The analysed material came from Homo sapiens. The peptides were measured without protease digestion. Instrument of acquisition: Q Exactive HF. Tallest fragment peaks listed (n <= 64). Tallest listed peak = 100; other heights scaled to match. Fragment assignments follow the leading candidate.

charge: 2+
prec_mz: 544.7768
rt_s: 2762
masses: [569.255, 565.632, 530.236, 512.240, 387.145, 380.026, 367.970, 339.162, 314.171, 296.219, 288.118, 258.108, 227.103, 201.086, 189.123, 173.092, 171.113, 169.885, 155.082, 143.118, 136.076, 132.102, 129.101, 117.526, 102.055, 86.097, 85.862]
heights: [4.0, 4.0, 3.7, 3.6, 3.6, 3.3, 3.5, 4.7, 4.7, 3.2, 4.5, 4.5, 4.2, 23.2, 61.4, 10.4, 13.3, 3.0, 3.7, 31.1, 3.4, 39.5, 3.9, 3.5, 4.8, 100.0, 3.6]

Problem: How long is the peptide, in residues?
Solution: The peptide has 11 residues.

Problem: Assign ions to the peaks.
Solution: 86.097 = imm(L/I); 189.123 = y2; 132.102 = y1; 201.086 = b2; 171.113 = y2-H2O; 173.092 = a2; 102.055 = imm(E); 314.171 = b3; 288.118 = int. TDA; 258.108 = int. AEG

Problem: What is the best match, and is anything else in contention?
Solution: AEITDAEGLGL
P(correct): 0.99

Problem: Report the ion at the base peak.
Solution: The peak at m/z 86.097 belongs to imm(L/I), i.e. the immonium ion of leucine or isoleucine.

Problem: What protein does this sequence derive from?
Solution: Dynactin subunit 1 (DCTN1, Q14203), residues 933 to 943.